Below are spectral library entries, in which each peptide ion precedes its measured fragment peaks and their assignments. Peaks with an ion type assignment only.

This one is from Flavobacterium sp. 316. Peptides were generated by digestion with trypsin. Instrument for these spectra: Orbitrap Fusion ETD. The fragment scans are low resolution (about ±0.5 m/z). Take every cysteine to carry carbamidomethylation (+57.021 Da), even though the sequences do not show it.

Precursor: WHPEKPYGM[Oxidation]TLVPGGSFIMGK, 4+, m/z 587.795
Mz:120.3; int:7; label:imm. F
Mz:129.2; int:12; label:y1-H2O
Mz:136.2; int:6; label:imm. Y
Mz:147.1; int:8; label:y1
Mz:159.1; int:13; label:imm. W
Mz:186.2; int:5; label:y2-H2O
Mz:187.2; int:6; label:y2-NH3
Mz:204.2; int:19; label:y2
Mz:296.2; int:13; label:a2
Mz:307.2; int:31; label:b2-NH3
Mz:324.2; int:100; label:b2
Mz:335.2; int:19; label:y3
Mz:447.5; int:60; label:y9++
Mz:448.4; int:18; label:y4
Mz:571.9; int:8; label:b9++
Mz:613.5; int:13; label:b10-H2O++
Mz:622.5; int:9; label:b10++
Mz:661.4; int:7; label:b5-NH3
Mz:678.5; int:14; label:b5
Mz:739.4; int:8; label:y7
Mz:796.5; int:26; label:y8
Mz:797.4; int:13; label:y8 M+1
Mz:893.5; int:30; label:y9
Mz:894.5; int:19; label:y9 M+1
Mz:920.4; int:9; label:b7-H2O
How sure: near certain

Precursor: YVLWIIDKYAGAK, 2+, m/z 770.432
Mz:129.2; int:30; label:y1-H2O
Mz:147.2; int:23; label:y1
Mz:159.1; int:40; label:imm. W
Mz:200.3; int:13; label:y2-H2O
Mz:201.2; int:14; label:y2-NH3
Mz:235.2; int:100; label:a2
Mz:263.1; int:89; label:b2
Mz:346.3; int:19; label:y4
Mz:376.2; int:51; label:b3
Mz:377.3; int:14; label:b3 M+1
Mz:509.4; int:16; label:y5
Mz:562.4; int:9; label:b4
Mz:752.5; int:19; label:y7
Mz:865.5; int:30; label:y8
Mz:978.5; int:59; label:y9
Mz:1164.6; int:16; label:y10
How sure: near certain

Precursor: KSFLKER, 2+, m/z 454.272
Mz:120.2; int:11; label:imm. F
Mz:175.1; int:26; label:y1
Mz:198.2; int:9; label:b2-H2O
Mz:216.2; int:29; label:b2
Mz:304.2; int:6; label:y2
Mz:345.2; int:10; label:b3-H2O
Mz:363.2; int:12; label:b3
Mz:364.3; int:3; label:b3 M+1
Mz:458.3; int:13; label:b4-H2O
Mz:459.2; int:5; label:b4-H2O M+1
Mz:545.4; int:48; label:y4
Mz:546.4; int:17; label:y4 M+1
Mz:674.4; int:6; label:y5-H2O
Mz:692.5; int:100; label:y5
Mz:693.4; int:39; label:y5 M+1
How sure: very likely

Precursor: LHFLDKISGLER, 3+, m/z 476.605
Mz:120.2; int:14; label:imm. F
Mz:175.1; int:27; label:y1
Mz:223.2; int:20; label:a2
Mz:233.2; int:19; label:b2-H2O
Mz:251.2; int:62; label:b2
Mz:287.2; int:9; label:y2-NH3
Mz:380.3; int:7; label:b3-H2O
Mz:398.2; int:27; label:b3
Mz:402.0; int:6; label:y7++
Mz:459.5; int:4; label:y8++
Mz:474.4; int:24; label:y4
Mz:543.3; int:6; label:y5-H2O
Mz:561.3; int:100; label:y5
Mz:562.3; int:34; label:y5 M+1
Mz:589.4; int:7; label:y10++
Mz:626.3; int:6; label:b5
Mz:674.4; int:26; label:y6
Mz:675.4; int:12; label:y6 M+1
Mz:802.5; int:8; label:y7
Mz:803.5; int:4; label:y7 M+1
Mz:917.5; int:11; label:y8
Mz:918.5; int:8; label:y8 M+1
How sure: near certain